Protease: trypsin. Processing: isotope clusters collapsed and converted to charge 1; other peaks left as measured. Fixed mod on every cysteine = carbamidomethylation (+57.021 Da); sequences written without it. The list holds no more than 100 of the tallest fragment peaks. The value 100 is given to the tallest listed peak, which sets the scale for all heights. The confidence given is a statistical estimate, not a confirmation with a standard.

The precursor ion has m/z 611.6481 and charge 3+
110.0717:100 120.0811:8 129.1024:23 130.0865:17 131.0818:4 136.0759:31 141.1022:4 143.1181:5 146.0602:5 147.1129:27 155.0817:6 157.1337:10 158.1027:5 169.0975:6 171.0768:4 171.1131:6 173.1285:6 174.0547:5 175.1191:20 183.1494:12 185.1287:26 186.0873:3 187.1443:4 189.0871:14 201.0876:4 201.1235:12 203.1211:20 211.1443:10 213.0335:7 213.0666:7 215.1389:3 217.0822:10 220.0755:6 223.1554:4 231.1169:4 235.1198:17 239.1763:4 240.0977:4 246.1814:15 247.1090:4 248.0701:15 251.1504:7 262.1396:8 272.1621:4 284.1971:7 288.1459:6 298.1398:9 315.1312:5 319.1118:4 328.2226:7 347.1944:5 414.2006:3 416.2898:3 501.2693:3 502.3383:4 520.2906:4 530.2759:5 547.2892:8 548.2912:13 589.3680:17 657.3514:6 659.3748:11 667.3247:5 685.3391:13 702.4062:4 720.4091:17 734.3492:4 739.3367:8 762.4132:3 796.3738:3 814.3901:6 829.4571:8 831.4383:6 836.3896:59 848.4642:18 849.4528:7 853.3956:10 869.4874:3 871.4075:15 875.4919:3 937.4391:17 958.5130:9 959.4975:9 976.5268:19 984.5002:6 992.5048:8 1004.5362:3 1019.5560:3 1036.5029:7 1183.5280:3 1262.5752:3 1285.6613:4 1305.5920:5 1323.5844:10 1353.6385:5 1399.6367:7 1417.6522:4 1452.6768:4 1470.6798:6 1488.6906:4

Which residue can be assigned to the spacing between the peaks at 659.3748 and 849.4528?
Subtraction gives 190.0780, which matches the residue mass of tryptophan (W) with oxidation to kynurenine (190.0742).

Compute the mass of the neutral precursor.
Using (m/z − 1.00728) × 3, the mass is 1831.922 Da.

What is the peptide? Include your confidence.
1. HPAEIHEGLW[+3.9949]GGEAVVK: very likely

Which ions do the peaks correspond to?
147.1129 (y1), 246.1814 (y2), 173.1285 (y3++), 416.2898 (y4), 659.3748 (y7), 849.4528 (y8), 1019.5560 (y10), 1285.6613 (y12), 235.1198 (b2), 548.2912 (b5), 685.3391 (b6), 814.3901 (b7), 871.4075 (b8), 984.5002 (b9), 1417.6522 (b13), 1488.6906 (b14), 129.1024 (y1-H2O), 130.0865 (y1-NH3), 328.2226 (y3-NH3), 831.4383 (y8-H2O), 501.2693 (y10-H2O++), 288.1459 (b3-H2O), 530.2759 (b5-H2O), 667.3247 (b6-H2O), 796.3738 (b7-H2O), 853.3956 (b8-H2O), 1399.6367 (b13-H2O), 1470.6798 (b14-H2O), 520.2906 (a5), 657.3514 (a6), 298.1398 (int PAE), 315.1312 (int GGEA), 110.0717 (imm H)

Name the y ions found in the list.
y1, y2, y3, y4, y7, y8, y10 and y12.

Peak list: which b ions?
b2, b5, b6, b7, b8, b9, b13 and b14.

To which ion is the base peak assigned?
The ion observed at m/z 110.0717 is imm H. It represents the immonium ion of histidine.

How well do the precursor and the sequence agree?
Against the calculated m/z of 611.6478, the error is +0.4 ppm.